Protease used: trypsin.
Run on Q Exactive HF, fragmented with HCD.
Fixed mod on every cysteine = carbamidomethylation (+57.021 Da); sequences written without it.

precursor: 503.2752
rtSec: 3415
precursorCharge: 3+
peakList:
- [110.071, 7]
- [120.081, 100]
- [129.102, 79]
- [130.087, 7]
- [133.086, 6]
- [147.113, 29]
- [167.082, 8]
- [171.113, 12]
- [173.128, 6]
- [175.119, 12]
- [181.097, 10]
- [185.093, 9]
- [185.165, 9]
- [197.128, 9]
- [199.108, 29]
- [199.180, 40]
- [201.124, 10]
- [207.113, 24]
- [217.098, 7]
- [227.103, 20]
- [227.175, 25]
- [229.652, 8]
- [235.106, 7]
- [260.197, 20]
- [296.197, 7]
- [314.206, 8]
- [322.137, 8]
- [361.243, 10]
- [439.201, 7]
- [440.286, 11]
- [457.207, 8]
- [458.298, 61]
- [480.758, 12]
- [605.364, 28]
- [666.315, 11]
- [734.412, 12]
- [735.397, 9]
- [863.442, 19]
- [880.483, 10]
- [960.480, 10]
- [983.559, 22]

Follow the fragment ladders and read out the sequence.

Neutral mass 1506.804 Da (precursor m/z 503.2752, 3+).

y ions, from the C-terminus, starting at water plus a proton (19.018):
y1 147.113: +128.095 = K
y2 260.197: +113.084 = L/I
y3 361.243: +101.046 = T
y4 458.298: +97.055 = P
y5 605.364: +147.066 = F
y6 734.412: +129.048 = E
y7 863.442: +129.030 = E
Spacing between the final y ion and MH+: 644.37 = a gap that this step does not resolve

b ladder (N-terminus first), start = proton (1.007):
b2 227.175: +226.168 = a mass that would fit L/I + L/I
b3 314.206: +87.031 = S

The complement of y 863.442 lies 331.17 from b 314.206: a gap that this step does not resolve

Together the steps give [226.168 Da]S[331.17 Da]EEFPTLK, with each open stretch written as its mass. Leu and Ile weigh the same, so both are written L.

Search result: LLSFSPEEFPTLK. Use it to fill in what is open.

226.168: LL, 226.168 by calculation
331.17: FSP, 331.153 by calculation
Total: 1506.797 Da calculated, 1506.804 Da from the precursor.

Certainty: 0.99
Assigned peaks:
immonium F	120.081
y(1)-H2O+	129.102
y(1)-NH3+	130.087
y(1)+	147.113
SP-H2O internal	167.082
PT-CO internal	171.113
LS-CO internal	173.128
PT-H2O internal	181.097
SP internal	185.093
PT internal	199.108
a(2)+	199.180
LS internal	201.124
SF-CO internal	207.113
SF-H2O internal	217.098
PE internal	227.103
b(2)+	227.175
y(4)++	229.652
SF internal	235.106
y(2)+	260.197
b(3)-H2O+	296.197
b(3)+	314.206
SFS internal	322.137
y(3)+	361.243
y(4)-H2O+	440.286
y(4)+	458.298
y(8)++	480.758
y(5)+	605.364
y(6)+	734.412
y(7)+	863.442